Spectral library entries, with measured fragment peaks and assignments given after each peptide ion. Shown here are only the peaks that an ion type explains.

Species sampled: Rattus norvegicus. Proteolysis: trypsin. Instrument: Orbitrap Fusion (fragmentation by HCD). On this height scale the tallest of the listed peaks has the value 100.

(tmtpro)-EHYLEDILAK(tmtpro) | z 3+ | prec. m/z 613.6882
136.0757	63	Y immonium
201.1233	4	int. DI-28
215.1390	1	int. LE-28
229.1182	1	int. DI
243.1339	4	int. LE
245.0767	3	int. ED
273.1344	1	int. HY-28
277.1547	5	b2-18^2
286.1615	63	b2^2
301.1295	2	int. HY
305.2143	8	cleaved tag
358.1607	9	int. LED
358.6877	1	b3-18^2
367.6931	73	b3^2
406.1970	1	int. YLE
406.2620	3	a1
424.2352	23	b4^2
434.2568	33	b1
451.3197	40	y1
488.7564	23	b5^2
521.2244	4	int. YLED
522.3568	60	y2
537.2649	5	b6-18^2
543.3209	10	a2
546.2698	100	b6^2
571.3157	88	b2
602.8121	2	b7^2
635.4409	31	y3
706.3843	5	a3
734.3791	15	b3
748.5249	5	y4
847.4635	3	b4
863.5518	4	y5
974.5845	1	y6-18
976.5058	1	b5
992.5940	4	y6
1091.5325	8	b6
Reliability: 0.99

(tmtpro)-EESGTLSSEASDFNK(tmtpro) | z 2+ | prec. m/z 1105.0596
305.2146	53	cleaved tag
406.2623	26	a1
434.2573	100	b1
451.3204	61	y1
535.3050	9	a2
563.2997	40	b2
565.3628	29	y2
622.3376	7	a3
650.3326	14	b3
707.3532	16	b4
712.4313	47	y3
780.4056	14	a5
790.3898	13	b5-18
808.4018	26	b5
827.4586	11	y4
893.4906	7	a6
903.4766	8	b6-18
914.4904	23	y5
921.4849	22	b6
985.5248	19	y6
990.5043	8	b7-18
1008.5171	19	b7
1077.5381	6	b8-18
1095.5504	6	b8
1096.0529	18	precursor-18^2
1097.5415	6	y7-17
1201.6017	13	y8
1224.5930	15	b9
1270.6329	8	y9-18
1288.6309	14	y9
1295.6283	12	b10
1401.7102	6	y10
1497.6947	8	b12
Reliability: 0.99